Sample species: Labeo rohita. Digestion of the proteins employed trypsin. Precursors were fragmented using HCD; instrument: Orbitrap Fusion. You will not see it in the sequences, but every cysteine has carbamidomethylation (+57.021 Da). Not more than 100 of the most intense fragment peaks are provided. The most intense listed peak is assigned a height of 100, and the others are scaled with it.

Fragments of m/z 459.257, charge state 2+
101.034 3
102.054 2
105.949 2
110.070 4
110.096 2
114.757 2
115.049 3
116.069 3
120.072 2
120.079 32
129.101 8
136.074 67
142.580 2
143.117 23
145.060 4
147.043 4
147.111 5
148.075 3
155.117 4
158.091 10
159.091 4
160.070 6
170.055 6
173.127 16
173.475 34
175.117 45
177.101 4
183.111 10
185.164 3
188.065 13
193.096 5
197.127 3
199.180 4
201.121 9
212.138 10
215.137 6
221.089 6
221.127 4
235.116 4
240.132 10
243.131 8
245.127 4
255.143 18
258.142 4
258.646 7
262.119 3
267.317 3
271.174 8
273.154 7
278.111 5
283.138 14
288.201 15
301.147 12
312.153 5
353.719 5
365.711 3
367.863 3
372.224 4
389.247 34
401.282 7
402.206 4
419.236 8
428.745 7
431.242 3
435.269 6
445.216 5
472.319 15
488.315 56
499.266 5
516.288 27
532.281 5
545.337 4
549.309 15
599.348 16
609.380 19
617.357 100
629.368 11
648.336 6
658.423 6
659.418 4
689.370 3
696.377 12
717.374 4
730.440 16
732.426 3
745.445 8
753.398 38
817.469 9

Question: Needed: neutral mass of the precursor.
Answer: Subtract 1.00728 from the m/z and multiply the result by 2: 916.499 Da.

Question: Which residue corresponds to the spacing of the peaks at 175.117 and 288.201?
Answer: The two peaks differ by 113.084; this matches leucine or isoleucine (L/I), residue mass 113.084.

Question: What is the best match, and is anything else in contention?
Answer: (+43.01)-GSLEVTLR (0.90)

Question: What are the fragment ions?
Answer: 101.034: b(1), 102.054: imm E, 158.091: y(1)-NH3, 160.070: a(2), 170.055: b(2)-H2O, 175.117: y(1), 188.065: b(2), 271.174: y(2)-NH3, 273.154: a(3), 283.138: b(3)-H2O, 288.201: y(2), 301.147: b(3), 372.224: y(3)-NH3, 389.247: y(3), 488.315: y(4), 599.348: y(5)-H2O, 617.357: y(5), 730.440: y(6), 817.469: y(7)

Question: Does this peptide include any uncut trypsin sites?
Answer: Missed cleavages: none.